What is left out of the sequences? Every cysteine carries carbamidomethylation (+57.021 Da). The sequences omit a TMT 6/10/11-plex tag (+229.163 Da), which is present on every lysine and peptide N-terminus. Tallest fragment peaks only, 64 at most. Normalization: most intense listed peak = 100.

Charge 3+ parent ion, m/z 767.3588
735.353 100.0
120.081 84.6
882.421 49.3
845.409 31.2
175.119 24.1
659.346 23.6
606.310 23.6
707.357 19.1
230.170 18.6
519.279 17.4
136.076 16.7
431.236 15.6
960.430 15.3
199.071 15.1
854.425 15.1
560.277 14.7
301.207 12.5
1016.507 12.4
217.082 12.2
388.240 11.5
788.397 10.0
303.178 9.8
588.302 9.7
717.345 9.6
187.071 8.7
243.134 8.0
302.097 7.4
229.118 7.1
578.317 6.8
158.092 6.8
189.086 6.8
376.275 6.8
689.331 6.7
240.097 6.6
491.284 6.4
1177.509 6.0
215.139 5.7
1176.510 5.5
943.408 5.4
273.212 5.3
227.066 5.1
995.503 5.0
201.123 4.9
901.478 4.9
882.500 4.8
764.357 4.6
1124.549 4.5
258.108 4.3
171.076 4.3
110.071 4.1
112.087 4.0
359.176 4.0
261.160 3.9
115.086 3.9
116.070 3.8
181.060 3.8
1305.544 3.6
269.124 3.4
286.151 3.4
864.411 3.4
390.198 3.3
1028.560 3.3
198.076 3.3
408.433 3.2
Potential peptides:
1) ASMSEFLESEDGEVEQQR, very high, 99%
Formula: C92[13C]4H151N24[15N]O38S | Share of listed intensity explained: 86% | Cleavages seen: 15 of 17 | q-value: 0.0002 | From protein: Polycomb protein SUZ12 (SUZ12, Q15022) | Residues: 538-555 | Protein's organism: Homo sapiens | Observed mass: 2299.055 Da
Assignments: 735.353 = b5 | 120.081 = F immonium | 882.421 = b6 | 845.409 = y7 | 175.119 = y1 | 659.346 = y5 | 606.310 = b4 | 707.357 = a5 | 230.170 = intact tag | 519.279 = b3 | 431.236 = y3 | 960.430 = y8 | 199.071 = internal SE-H2O | 854.425 = a6 | 560.277 = y4 | 301.207 = b1 | 217.082 = internal SE | 388.240 = b2 | 303.178 = y2 | 588.302 = b4-H2O | 717.345 = b5-H2O | 187.071 = internal GE | 243.134 = internal LE | 302.097 = internal EDG | 229.118 = internal EV | 578.317 = a4 | 158.092 = y1-NH3 | 189.086 = internal SE-CO | 240.097 = internal EQ-H2O | 491.284 = a3 | 1177.509 = y10 13C | 215.139 = internal LE-CO | 1176.510 = y10 | 943.408 = y8-NH3 | 273.212 = a1 | 995.503 = b7 | 201.123 = internal EV-CO | 1124.549 = b8 | 258.108 = internal EQ | 112.087 = R-NH3 immonium | 261.160 = internal FL | 1305.544 = y11 | 286.151 = y2-NH3 | 864.411 = b6-H2O | 390.198 = internal EFL

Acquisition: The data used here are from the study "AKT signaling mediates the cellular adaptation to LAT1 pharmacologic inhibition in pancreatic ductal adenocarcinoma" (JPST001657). Species of origin: Homo sapiens. The sample: strain: MIA PaCa-2; material: cells. Proteolysis was carried out with trypsin. These spectra were measured on Q Exactive.